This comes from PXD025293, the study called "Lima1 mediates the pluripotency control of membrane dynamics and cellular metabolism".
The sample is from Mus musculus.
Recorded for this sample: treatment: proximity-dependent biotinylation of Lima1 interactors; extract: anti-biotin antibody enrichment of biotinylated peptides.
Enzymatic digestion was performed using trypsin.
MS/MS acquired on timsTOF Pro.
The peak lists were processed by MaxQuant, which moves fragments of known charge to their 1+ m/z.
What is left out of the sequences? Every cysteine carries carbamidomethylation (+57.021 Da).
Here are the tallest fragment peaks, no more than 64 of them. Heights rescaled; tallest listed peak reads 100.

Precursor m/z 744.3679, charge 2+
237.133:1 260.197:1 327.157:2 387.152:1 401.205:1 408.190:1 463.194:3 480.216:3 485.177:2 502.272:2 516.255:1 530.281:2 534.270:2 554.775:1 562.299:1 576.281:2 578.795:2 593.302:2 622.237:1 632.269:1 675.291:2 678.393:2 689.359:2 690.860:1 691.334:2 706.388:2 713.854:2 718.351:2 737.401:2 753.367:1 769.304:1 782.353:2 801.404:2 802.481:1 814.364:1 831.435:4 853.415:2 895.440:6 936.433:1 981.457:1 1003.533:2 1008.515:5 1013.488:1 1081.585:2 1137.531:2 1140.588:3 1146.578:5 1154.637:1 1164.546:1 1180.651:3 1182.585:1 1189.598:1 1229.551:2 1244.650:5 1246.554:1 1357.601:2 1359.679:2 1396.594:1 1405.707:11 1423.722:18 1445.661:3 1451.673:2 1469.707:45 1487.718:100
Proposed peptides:
#1 QDVHLLM[Oxidation]TNCIK: 0.90
Modifications: oxidation on M7; Molecular formula: C62H106N18O20S2; Error: -4.0 ppm; Share of listed intensity explained: 17%; Bond coverage: 8 of 11; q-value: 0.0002; Protein match: AP-1 complex subunit gamma-1 (Ap1g1, P22892); Neutral mass: 1486.721 Da; Residues whose order the peaks leave open: V3-H4, N9-C10, I11-K12
Fragment annotation: 260.197 (y2), 463.194 (b4-NH3), 480.216 (b4), 534.270 (y4), 576.281 (b5-NH3), 593.302 (b5), 678.393 (a6), 689.359 (b6-NH3), 706.388 (b6), 718.351 (y6-CH4SO), 782.353 (y6), 831.435 (y7-CH4SO), 853.415 (b7), 895.440 (y7), 1008.515 (y8), 1081.585 (y9-CH4SO), 1164.546 (b10-CH4SO), 1180.651 (y10-CH4SO), 1244.650 (y10), 1359.679 (y11)